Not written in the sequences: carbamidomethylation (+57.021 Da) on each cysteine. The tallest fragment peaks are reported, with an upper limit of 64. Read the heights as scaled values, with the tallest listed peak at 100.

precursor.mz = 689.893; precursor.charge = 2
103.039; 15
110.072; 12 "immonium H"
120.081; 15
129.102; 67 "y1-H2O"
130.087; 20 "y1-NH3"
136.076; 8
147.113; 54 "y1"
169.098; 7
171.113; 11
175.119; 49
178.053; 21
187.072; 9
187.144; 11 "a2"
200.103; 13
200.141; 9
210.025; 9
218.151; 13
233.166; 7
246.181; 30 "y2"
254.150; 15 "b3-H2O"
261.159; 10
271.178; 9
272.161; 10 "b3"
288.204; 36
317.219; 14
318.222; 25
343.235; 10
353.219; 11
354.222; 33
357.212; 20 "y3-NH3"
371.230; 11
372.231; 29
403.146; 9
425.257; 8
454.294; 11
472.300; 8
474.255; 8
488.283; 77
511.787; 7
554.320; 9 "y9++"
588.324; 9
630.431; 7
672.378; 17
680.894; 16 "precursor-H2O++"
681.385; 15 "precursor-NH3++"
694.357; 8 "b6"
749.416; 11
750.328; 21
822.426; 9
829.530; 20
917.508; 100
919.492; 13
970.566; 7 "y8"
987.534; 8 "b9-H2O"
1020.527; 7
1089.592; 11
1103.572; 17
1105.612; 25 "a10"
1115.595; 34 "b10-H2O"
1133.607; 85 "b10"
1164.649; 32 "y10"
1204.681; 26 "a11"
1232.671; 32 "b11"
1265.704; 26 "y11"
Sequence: LTGHERPLTQVK (confidence 99%)
Modified residues: none | Molecular formula: C60H103N19O18 | Calculated monoisotopic mass: 1377.7728 Da | Matched intensity: 43% | Backbone bonds with an ion: 7 of 11 | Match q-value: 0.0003

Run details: The study covers Chlamydomonas reinhardtii and Saccharomyces cerevisiae. The sample: material: cell lysate; medium: full medium with 2% glucose; extract: GFP-Trap co-immunoprecipitation, on-bead tryptic digest. Digestion of the proteins employed trypsin. Data were collected on Q Exactive HF. Note that fragments of known charge are reported as if singly charged.